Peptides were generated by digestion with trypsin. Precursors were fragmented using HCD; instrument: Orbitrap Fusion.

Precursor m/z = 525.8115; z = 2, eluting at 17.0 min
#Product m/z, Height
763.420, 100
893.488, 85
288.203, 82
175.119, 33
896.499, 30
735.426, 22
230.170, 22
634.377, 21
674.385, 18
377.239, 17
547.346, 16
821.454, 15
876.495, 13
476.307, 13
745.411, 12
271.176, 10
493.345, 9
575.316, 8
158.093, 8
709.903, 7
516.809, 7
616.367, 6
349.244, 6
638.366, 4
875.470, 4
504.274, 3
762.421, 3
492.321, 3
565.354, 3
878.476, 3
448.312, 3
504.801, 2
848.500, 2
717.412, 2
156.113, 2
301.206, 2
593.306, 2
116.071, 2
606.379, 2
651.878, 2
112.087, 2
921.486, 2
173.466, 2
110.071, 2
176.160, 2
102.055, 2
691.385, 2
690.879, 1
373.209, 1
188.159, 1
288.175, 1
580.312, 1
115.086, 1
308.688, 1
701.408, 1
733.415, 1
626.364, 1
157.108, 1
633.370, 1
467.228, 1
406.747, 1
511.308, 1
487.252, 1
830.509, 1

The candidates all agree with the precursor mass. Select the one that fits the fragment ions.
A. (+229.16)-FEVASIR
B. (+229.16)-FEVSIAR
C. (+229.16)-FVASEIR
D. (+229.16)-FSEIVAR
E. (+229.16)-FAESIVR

It is C, (+229.16)-FVASEIR.

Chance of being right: 0.99
Ions assigned:
ion	m/z
E immonium	102.055
R-NH3 immonium	112.087
y1-H2O	157.108
y1-NH3	158.093
y1	175.119
tag ion	230.170
y2-NH3	271.176
y2	288.203
a1	349.244
b1	377.239
a2	448.312
b2	476.307
y4-NH3	487.252
y4	504.274
parent-H2O++	516.809
b3	547.346
y5	575.316
a4	606.379
b4-H2O	616.367
b4	634.377
y6	674.385
a5	735.426
b5-H2O	745.411
b5	763.420
b6	876.495